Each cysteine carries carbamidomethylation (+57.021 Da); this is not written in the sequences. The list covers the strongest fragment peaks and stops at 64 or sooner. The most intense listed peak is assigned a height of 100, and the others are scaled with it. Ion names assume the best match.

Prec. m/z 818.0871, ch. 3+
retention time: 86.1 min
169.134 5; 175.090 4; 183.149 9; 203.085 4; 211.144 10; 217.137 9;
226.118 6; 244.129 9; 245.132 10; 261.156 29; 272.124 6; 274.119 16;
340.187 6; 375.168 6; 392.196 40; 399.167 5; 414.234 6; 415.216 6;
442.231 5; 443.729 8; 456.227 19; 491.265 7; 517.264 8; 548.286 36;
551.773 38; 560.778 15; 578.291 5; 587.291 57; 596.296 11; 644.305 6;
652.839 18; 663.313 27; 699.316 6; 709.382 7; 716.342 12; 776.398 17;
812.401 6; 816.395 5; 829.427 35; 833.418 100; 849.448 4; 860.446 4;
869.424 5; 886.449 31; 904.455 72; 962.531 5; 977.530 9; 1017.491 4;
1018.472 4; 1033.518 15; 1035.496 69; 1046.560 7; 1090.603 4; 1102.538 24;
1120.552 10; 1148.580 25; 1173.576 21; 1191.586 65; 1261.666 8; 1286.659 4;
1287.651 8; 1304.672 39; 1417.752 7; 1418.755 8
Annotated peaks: 261.16: y2, 392.20: y3, 491.27: y4, 548.29: y5, 663.31: y6, 776.40: y7, 833.42: y8, 904.46: y9, 1035.50: y10, 1148.58: y11, 1261.67: y12, 211.14: b2, 456.23: b4, 716.34: b6, 829.43: b7, 886.45: b8, 1033.52: b9, 1120.55: b10, 1191.59: b11, 1304.67: b12, 1417.75: b13, 244.13: y2-17, 375.17: y3-17, 816.40: y8-17, 443.73: y9-18^2+, 1017.49: y10-18, 1018.47: y10-17, 860.45: y17-17^2+, 699.32: b6-17, 869.42: b8-17, 1102.54: b10-18, 1173.58: b11-18, 1286.66: b12-18, 1287.65: b12-17, 183.15: a2, 175.09: internal MA-28, 203.09: internal MA, 217.14: internal LM-28, 245.13: internal LM, 272.12: internal DGV, 1418.76: b13 isotope
Top hit: PLMNPYLGFSALLMAGLDGVMNK, high, 99%
Modified residues: none
Calculated monoisotopic mass: 2451.2364 Da
Mass error: +1.2 ppm
Backbone bonds with an ion: 18 of 22
Protein's organism: Cupriavidus necator
Neutral mass: 2451.239 Da

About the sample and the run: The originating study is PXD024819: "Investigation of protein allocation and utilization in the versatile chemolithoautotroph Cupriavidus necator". Source species: Cupriavidus necator H16. The sample: strain: H16 (DSM 428); genome: GCA_000009285.2; material: whole cells; setting: chemostat steady state; medium: minimal medium, ammonium limitation (fructose carbon source); dilution rate: 0.25 per hour. The digesting enzyme was trypsin. The peptide ions were fragmented by HCD; the mass spectrometer was Q Exactive HF.